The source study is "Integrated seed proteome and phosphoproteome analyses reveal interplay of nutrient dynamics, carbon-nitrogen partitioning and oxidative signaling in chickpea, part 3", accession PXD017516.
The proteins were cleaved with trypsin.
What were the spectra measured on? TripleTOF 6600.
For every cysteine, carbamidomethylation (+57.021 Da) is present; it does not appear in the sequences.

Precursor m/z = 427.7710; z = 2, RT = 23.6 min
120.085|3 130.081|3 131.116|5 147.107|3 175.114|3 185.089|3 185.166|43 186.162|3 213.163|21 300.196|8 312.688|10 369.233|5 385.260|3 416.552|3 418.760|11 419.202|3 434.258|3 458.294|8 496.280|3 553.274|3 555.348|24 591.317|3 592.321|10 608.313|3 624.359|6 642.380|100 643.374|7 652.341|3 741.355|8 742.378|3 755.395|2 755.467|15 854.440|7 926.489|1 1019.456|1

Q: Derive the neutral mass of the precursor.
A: That works out to 853.527 Da: (m/z − 1.00728) × 2.

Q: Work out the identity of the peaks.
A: 458.294 is y4, 555.348 is y5 +P, 642.380 is y6 +S, 755.467 is y7 +L, 213.163 is b2 +VL, 300.196 is b3 +S, 624.359 is y6-H2O, 312.688 is y6-H2O++, 369.233 is y7-H2O++, 185.166 is a2, 418.760 is precursor-H2O++

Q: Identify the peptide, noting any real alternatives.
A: VLSPPTLK, probability 98%

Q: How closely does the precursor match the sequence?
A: The computed m/z is 427.7709; the error is therefore +0.2 ppm.

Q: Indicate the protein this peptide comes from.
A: Protein argonaute 5 (LOC101513622, A0A1S2YKB6), residues 502 to 509.

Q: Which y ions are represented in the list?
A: y4, y5, y6 and y7.